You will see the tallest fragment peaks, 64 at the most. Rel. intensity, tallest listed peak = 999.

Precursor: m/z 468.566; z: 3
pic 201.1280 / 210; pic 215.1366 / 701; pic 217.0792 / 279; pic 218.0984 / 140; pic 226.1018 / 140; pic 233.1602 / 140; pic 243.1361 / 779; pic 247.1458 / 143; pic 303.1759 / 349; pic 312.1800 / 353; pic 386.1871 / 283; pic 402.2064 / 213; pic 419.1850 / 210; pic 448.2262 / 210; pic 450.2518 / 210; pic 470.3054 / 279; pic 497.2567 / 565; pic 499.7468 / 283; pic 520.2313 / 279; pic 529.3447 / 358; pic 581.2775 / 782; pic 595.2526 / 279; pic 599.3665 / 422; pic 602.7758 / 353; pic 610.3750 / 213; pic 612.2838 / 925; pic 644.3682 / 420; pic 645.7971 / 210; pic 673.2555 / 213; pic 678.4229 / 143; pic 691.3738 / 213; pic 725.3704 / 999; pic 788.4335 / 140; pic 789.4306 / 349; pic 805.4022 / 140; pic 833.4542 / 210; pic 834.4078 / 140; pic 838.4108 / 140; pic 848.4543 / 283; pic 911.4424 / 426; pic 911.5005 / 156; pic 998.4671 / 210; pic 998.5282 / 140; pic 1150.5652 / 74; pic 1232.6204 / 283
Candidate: IEYSWLDGQHR
Assignment confidence: good
Modifications: none
Molecular formula: C63H90N18O19
Theoretical neutral mass: 1402.6630 Da
Share of listed intensity explained: 47%
Backbone bonds with an ion: 8 of 10
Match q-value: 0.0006
Stretches of unproven order: G8-Q9, H10-R11
Matched peaks: {"312.1800": "y2 +HR", "497.2567": "y4 +GQ", "612.2838": "y5 +D", "725.3704": "y6 +L", "911.4424": "y7 +W", "998.4671": "y8 +S", "499.7468": "y8^2+", "581.2775": "y9^2+ +Y", "645.7971": "y10^2+ +E", "243.1361": "b2 +IE", "595.2526": "y5-NH3", "215.1366": "a2"}

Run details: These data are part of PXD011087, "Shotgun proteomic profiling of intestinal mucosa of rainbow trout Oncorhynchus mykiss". The sample originates from Oncorhynchus mykiss. Posterior intestinal mucosa scraped, pooled from 3 fish, lysed in urea/thiourea/CHAPS buffer, FASP digestion with trypsin/Lys-C, iRT peptides spiked; microflow C18 LC on TripleTOF 5600+, information-dependent acquisition (Top-40) for library, SWATH for quantification. Recorded for this sample: material: posterior intestinal mucosa; treatment: Yersinia ruckeri biotype 1 (CSF007-82) bath exposure; time: 3 days post exposure; extract: FASP tryptic digest. Protease for the digest: trypsin. The spectra were recorded on TripleTOF 5600.